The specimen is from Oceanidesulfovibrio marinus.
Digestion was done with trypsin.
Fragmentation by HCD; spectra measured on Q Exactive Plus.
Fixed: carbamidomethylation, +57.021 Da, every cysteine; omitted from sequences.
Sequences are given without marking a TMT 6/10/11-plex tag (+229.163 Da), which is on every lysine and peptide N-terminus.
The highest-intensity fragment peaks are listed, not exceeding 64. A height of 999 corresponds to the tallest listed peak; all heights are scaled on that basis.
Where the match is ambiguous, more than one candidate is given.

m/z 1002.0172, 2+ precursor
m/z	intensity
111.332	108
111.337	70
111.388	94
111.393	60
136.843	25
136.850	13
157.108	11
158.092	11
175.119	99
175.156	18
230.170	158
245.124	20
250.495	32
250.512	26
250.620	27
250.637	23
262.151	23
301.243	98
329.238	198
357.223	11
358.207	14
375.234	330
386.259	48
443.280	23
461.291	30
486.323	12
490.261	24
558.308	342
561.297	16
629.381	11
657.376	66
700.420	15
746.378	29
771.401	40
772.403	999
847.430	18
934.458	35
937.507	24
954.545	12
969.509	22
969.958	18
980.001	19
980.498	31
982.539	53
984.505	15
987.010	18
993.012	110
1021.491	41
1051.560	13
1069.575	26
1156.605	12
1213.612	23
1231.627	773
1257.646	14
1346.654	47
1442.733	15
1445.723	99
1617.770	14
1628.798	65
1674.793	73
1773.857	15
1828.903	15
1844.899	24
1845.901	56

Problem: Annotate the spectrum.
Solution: y1-H2O+ (157.108), y1-NH3+ (158.092), y1+ (175.119), intact tag (230.170), y2-NH3+ (245.124), y2+ (262.151), a1+ (301.243), b1+ (329.238), y3-H2O+ (357.223), y3-NH3+ (358.207), y3+ (375.234), b2+ (386.259), b3+ (443.280), y4+ (490.261), b4+ (558.308), y5+ (561.297), a5+ (629.381), b5+ (657.376), y7+ (746.378), b6+ (772.403), y8+ (847.430), y9+ (934.458), a8+ (954.545), b8+ (982.539), p-H2O++ (993.012), y10+ (1021.491), b9-H2O+ (1051.560), b9+ (1069.575), b10+ (1156.605), y12-H2O+ (1213.612), y12+ (1231.627), b11+ (1257.646), y13+ (1346.654), b13+ (1442.733), y14+ (1445.723), y16+ (1617.770), b15+ (1628.798), y17+ (1674.793), b17+ (1828.903)

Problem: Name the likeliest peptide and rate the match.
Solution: VGGDVDPLSSTGQADLSR - 0.99

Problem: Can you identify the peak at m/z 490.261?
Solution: Identity of m/z 490.261: y4+ - the last 4 residues (DLSR), charge 1+.

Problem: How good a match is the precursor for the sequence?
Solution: The mass error is +1.4 ppm, as the calculated m/z is 1002.0158.

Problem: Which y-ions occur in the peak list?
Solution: y1, y2, y3, y4, y5, y7, y8, y9, y10, y12, y13, y14, y16 and y17.

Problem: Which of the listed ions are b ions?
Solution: b1, b2, b3, b4, b5, b6, b8, b9, b10, b11, b13, b15 and b17.